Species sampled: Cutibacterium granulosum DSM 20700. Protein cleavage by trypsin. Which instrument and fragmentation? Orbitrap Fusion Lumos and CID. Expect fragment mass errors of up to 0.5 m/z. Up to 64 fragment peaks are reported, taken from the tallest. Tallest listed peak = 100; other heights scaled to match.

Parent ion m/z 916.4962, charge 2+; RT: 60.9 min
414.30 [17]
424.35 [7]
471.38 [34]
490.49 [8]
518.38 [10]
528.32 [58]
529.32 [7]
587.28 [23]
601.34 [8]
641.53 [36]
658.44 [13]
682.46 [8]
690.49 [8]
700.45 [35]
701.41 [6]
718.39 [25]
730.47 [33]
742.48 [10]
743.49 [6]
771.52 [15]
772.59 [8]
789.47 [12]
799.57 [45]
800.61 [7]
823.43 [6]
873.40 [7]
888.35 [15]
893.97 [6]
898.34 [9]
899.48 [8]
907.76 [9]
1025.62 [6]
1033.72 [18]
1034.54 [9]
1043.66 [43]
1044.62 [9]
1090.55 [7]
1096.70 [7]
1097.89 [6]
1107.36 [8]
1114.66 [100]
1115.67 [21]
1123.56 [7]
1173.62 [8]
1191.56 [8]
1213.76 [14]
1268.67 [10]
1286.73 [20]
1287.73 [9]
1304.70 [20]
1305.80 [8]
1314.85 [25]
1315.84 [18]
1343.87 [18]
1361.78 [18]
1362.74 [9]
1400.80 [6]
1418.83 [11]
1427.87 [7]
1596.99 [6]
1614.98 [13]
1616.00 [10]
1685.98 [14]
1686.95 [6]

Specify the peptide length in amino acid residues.
19 residues long.

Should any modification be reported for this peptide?
No modifications to list.

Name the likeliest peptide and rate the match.
GLAYITVAEDGTLGGPVAK - 0.99

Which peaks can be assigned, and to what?
* 414.30 = y4
* 471.38 = y5
* 490.49 = a5
* 518.38 = b5
* 528.32 = y6
* 529.32 = y6+i
* 601.34 = b6-H2O
* 641.53 = y7
* 690.49 = a7
* 700.45 = b7-H2O
* 701.41 = b7-H2O+i
* 718.39 = b7
* 742.48 = y8
* 743.49 = y8+i
* 771.52 = b8-H2O
* 772.59 = b8-H2O+i
* 789.47 = b8
* 799.57 = y9
* 800.61 = y9+i
* 888.35 = y18^2
* 907.76 = parent-H2O^2
* 1025.62 = y11-H2O
* 1033.72 = b10
* 1034.54 = b10+i
* 1043.66 = y11
* 1044.62 = y11+i
* 1090.55 = b11
* 1096.70 = y12-H2O
* 1097.89 = y12-H2O+i
* 1114.66 = y12
* 1115.67 = y12+i
* 1173.62 = b12-H2O
* 1191.56 = b12
* 1213.76 = y13
* 1286.73 = b13-H2O
* 1287.73 = b13-H2O+i
* 1304.70 = b13
* 1305.80 = b13+i
* 1314.85 = y14
* 1315.84 = y14+i
* 1343.87 = b14-H2O
* 1361.78 = b14
* 1362.74 = b14+i
* 1400.80 = b15-H2O
* 1418.83 = b15
* 1427.87 = y15
* 1596.99 = b17-H2O
* 1614.98 = b17
* 1616.00 = b17+i
* 1685.98 = b18
* 1686.95 = b18+i

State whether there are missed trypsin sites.
Zero.

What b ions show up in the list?
b5, b7, b8, b10, b11, b12, b13, b14, b15, b17 and b18.